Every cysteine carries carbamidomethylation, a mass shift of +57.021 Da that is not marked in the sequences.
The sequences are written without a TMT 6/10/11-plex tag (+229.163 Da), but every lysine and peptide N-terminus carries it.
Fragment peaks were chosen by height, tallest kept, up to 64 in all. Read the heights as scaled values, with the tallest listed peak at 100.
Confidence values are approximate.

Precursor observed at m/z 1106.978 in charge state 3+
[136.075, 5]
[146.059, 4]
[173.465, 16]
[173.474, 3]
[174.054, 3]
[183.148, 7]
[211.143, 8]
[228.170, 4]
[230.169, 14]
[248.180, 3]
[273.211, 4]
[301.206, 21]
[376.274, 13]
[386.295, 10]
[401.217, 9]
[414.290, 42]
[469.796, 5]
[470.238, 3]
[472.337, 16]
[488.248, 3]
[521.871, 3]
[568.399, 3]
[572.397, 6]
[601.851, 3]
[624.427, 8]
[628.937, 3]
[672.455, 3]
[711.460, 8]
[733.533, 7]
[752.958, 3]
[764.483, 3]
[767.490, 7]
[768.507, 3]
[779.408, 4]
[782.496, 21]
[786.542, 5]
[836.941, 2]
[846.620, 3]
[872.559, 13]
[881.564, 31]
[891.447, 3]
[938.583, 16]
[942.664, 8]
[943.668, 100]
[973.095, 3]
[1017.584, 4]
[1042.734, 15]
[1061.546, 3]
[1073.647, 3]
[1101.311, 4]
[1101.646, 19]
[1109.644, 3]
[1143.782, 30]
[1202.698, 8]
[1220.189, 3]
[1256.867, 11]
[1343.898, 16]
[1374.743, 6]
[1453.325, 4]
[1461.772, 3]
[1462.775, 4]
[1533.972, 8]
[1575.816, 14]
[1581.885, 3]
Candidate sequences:
  AIPLSAVGYTGDSNPLW[+3.9949]SITVPLKK (fairly high)
Mods: oxidation to kynurenine on W17 | Cleavages seen: 21 of 24 | Observed mass: 3317.912 Da | Order taken from the database: P3-L4, G11-D12, P15-L16
Fragment ions:
[136.075, 5] [immonium Y]
[146.059, 4] [unassigned]
[173.465, 16] [unassigned]
[173.474, 3] [unassigned]
[174.054, 3] [unassigned]
[183.148, 7] [internal IP-CO]
[211.143, 8] [internal IP]
[228.170, 4] [unassigned]
[230.169, 14] [whole tag]
[248.180, 3] [unassigned]
[273.211, 4] [a1]
[301.206, 21] [b1]
[376.274, 13] [y1]
[386.295, 10] [a2]
[401.217, 9] [internal PLW[+3.9949]]
[414.290, 42] [b2]
[469.796, 5] [unassigned]
[470.238, 3] [unassigned]
[472.337, 16] [y4^2]
[488.248, 3] [internal PLW[+3.9949]S]
[521.871, 3] [y5^2]
[568.399, 3] [internal PLK]
[572.397, 6] [y6^2]
[601.851, 3] [unassigned]
[624.427, 8] [b4]
[628.937, 3] [y7^2]
[672.455, 3] [y8^2]
[711.460, 8] [b5]
[733.533, 7] [y2]
[752.958, 3] [unassigned]
[764.483, 3] [b6-H2O]
[767.490, 7] [y9^2]
[768.507, 3] [unassigned]
[779.408, 4] [unassigned]
[782.496, 21] [b6]
[786.542, 5] [unassigned]
[836.941, 2] [unassigned]
[846.620, 3] [y3]
[872.559, 13] [y11^2]
[881.564, 31] [b7]
[891.447, 3] [unassigned]
[938.583, 16] [b8]
[942.664, 8] [unassigned]
[943.668, 100] [y4]
[973.095, 3] [y13^2]
[1017.584, 4] [unassigned]
[1042.734, 15] [y5]
[1061.546, 3] [unassigned]
[1073.647, 3] [a9]
[1101.311, 4] [p-NH3^3]
[1101.646, 19] [b9]
[1109.644, 3] [y16^2]
[1143.782, 30] [y6]
[1202.698, 8] [b10]
[1220.189, 3] [unassigned]
[1256.867, 11] [y7]
[1343.898, 16] [y8]
[1374.743, 6] [b12]
[1453.325, 4] [y23^2]
[1461.772, 3] [b13]
[1462.775, 4] [b13 isotope]
[1533.972, 8] [y9]
[1575.816, 14] [b14]
[1581.885, 3] [unassigned]

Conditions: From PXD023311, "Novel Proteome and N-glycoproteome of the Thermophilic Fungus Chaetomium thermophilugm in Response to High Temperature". Sample from Thermochaetoides thermophila. Sample conditions: strain: CGMCC 3.17990; material: mycelium; medium: CCM medium; time: 3 days growth; temperature: 30, 50 and 55 °C mixed in one TMT set; fraction: 17. Digested with trypsin. The spectra come from Q Exactive Plus, and fragmentation was by HCD.